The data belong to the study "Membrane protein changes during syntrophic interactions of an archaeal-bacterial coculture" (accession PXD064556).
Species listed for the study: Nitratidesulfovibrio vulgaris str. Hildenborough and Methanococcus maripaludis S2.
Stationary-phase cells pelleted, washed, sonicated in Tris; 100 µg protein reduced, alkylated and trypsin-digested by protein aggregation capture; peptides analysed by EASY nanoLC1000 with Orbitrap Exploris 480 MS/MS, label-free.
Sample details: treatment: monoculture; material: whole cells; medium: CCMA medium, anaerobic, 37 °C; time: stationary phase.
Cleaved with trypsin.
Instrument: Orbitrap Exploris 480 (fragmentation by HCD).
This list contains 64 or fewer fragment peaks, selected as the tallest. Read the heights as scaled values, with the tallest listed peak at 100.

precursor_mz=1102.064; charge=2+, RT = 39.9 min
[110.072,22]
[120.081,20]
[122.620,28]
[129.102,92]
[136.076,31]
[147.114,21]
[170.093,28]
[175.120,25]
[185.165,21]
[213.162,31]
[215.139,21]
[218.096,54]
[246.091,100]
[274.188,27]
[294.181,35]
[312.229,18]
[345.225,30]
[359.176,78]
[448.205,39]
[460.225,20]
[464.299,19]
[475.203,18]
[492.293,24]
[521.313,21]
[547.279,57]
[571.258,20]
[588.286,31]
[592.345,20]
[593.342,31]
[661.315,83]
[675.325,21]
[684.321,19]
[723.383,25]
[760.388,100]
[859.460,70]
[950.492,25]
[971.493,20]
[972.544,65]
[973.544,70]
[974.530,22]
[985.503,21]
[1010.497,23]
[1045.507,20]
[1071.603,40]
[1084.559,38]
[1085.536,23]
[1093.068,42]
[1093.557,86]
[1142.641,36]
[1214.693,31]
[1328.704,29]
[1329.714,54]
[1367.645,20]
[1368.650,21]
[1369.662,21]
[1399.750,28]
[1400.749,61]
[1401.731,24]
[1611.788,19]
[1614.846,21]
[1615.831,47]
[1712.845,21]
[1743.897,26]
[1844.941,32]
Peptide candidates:
1. IAIGHTLEDNSDTIMANIFK - secure, 99%
Mods: none
Calculated mass: 2202.0991 Da
Intensity explained: 27%
Bonds covered: 11 of 19
Protein: tRNA(Ile)-lysidine/2-thiocytidine synthase N-terminal domain-containing protein (MMP1353, Q6LXJ7)
Protein positions: 197-216
Neutral mass: 2202.113 Da
Matched peaks: 129.102 [y1-H2O]; 1093.557 [p-NH3++]; 1093.068 [p-H2O++]; 294.181 [y2]; 593.342 [b6]; 723.383 [y6]; 950.492 [b9]; 492.293 [b5]; 110.072 [H immonium]; 147.114 [y1]; 675.325 [b13-H2O++]; 1369.662 [y12 isotope]; 1368.650 [y12]; 521.313 [y4]; 120.081 [F immonium]; 1045.507 [y19++]; 592.345 [y5]; 1367.645 [b13]; 1611.788 [b15]; 684.321 [b13++]; 464.299 [a5]
Likely also present: NMITGASQADAAVLVVNVDDAK (2+), giving 246.091 [b2]; 359.176 [b3]; 448.205 [y4]; 460.225 [b4]; 661.315 [y6]; 760.388 [y7]; 1071.603 [y10]; 1142.641 [y11]; 1328.704 [y13]; 1399.750 [y14]